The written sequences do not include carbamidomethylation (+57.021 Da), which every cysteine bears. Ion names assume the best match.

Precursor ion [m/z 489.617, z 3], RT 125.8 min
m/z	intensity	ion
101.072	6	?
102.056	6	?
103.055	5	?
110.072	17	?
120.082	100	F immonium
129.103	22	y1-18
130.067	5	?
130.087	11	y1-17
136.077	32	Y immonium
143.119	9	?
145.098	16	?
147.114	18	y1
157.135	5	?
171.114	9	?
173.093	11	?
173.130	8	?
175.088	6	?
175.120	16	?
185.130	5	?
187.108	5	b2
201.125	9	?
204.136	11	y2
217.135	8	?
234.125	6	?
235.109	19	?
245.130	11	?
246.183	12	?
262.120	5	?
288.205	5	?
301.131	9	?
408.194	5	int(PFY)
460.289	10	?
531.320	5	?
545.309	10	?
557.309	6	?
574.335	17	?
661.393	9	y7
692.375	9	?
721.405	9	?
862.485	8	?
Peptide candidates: {"VSVPFYITATALGK": 0.90}
PTMs: none
Elemental formula: C70H111N15O19
Calculated mass: 1465.8181 Da
Matched intensity: 43%
Bonds covered: 4 of 13
Residues whose order the peaks leave open: V1-S2, V3-I7, T8-L12

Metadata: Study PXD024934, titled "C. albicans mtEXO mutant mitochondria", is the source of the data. The sample material stems from Candida albicans. Experimental condition: material: isolated mitochondria; extract: FASP trypsin digest. Digestion enzyme: trypsin. The spectra come from LTQ Orbitrap Elite, and fragmentation was by HCD.